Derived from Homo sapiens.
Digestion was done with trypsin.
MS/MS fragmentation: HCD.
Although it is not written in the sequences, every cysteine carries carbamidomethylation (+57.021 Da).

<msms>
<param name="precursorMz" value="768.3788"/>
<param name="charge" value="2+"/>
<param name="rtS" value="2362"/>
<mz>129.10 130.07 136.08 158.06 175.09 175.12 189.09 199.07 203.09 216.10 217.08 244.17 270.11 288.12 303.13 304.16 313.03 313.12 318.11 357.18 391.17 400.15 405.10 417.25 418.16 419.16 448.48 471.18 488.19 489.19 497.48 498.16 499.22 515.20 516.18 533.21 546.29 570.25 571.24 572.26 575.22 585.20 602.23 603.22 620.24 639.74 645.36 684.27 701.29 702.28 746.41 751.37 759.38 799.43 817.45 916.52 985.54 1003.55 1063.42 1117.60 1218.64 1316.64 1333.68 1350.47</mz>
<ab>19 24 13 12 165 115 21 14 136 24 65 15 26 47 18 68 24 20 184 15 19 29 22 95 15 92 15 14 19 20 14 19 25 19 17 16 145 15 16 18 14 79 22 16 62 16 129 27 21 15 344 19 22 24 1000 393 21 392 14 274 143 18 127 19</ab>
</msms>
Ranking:
  MADTNSVATVEIER [99%]
Monoisotopic mass: 1534.7297 Da
Precursor error: +8.7 ppm
Intensity explained: 88%
Backbone bonds with an ion: 12 of 13
Ion assignments: y1 at 175.12, y2 at 304.16, y3 at 417.25, y4 at 546.29, y5 at 645.36, y6 at 746.41, y7 at 817.45, y8 at 916.52, y9 at 1003.55, y10 at 1117.60, y11 at 1218.64, y12 at 1333.68, b2 at 203.09, b3 at 318.11, b4 at 419.16, b5 at 533.21, b6 at 620.24, y7-H2O at 799.43, y9-H2O at 985.54, y12-NH3 at 1316.64, b5-NH3 at 516.18, b6-H2O at 602.23, b6-NH3 at 603.22, b7-H2O at 701.29, b7-NH3 at 702.28, a2 at 175.09, a4 at 391.17, int DT-CO at 189.09, int DT-H2O at 199.07, int TN at 216.10, int DT at 217.08, int ADT-H2O at 270.11, int ADT at 288.12, int TNS at 303.13, int DTNS at 418.16